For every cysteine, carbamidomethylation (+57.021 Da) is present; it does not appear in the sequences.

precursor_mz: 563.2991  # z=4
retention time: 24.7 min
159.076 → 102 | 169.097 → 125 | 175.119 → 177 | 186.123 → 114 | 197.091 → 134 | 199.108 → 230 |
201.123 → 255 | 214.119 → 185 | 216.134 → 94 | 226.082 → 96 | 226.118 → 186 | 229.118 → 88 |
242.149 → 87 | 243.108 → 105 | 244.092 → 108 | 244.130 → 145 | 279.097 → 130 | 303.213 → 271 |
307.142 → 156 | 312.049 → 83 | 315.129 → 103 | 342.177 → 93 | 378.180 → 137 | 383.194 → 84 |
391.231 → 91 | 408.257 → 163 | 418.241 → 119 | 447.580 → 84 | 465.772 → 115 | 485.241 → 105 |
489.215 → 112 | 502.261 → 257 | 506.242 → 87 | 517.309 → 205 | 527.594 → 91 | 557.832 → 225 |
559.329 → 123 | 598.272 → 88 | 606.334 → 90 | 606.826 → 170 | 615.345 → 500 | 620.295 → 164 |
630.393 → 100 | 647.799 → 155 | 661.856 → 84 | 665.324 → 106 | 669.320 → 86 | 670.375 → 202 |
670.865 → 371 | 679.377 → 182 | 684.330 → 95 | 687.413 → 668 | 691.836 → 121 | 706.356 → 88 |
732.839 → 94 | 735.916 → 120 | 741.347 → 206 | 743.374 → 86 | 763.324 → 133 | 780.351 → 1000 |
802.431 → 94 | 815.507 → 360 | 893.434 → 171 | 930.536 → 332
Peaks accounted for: 303.21 is y2; 418.24 is y3; 517.31 is y4; 630.39 is y5; 687.41 is y6; 815.51 is y7; 408.26 is y7^2; 930.54 is y8; 465.77 is y8^2; 557.83 is y10^2; 615.35 is y11^2; 679.38 is y12^2; 735.92 is y13^2; 502.26 is b5; 665.32 is b6; 780.35 is b7; 893.43 is b8; 606.33 is y11-H2O^2; 606.83 is y11-NH3^2; 670.38 is y12-H2O^2; 670.87 is y12-NH3^2; 763.32 is b7-NH3; 159.08 is internal TG; 186.12 is internal KG; 201.12 is internal DI-CO; 216.13 is internal DK-CO; 229.12 is internal DI; 242.15 is internal IQ; 244.09 is internal QD; 244.13 is internal DK; 279.10 is internal YD; 315.13 is internal QDA
Rank 1: KTGSQYDIQDAIDKGLVDRK
Certainty: 0.99
Elemental formula: C96H160N28O34
Monoisotopic mass: 2249.1652 Da
Backbone bonds with an ion: 13 of 19
Taxon: Homo sapiens
Observed mass: 2249.167 Da
Residues the ladder does not order: K1-Q5, A11-I12, R19-K20

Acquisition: Sample species: Homo sapiens. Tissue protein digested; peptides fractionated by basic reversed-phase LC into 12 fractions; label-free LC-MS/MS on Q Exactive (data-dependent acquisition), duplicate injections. enzyme=trypsin. Spectra were acquired by HCD fragmentation.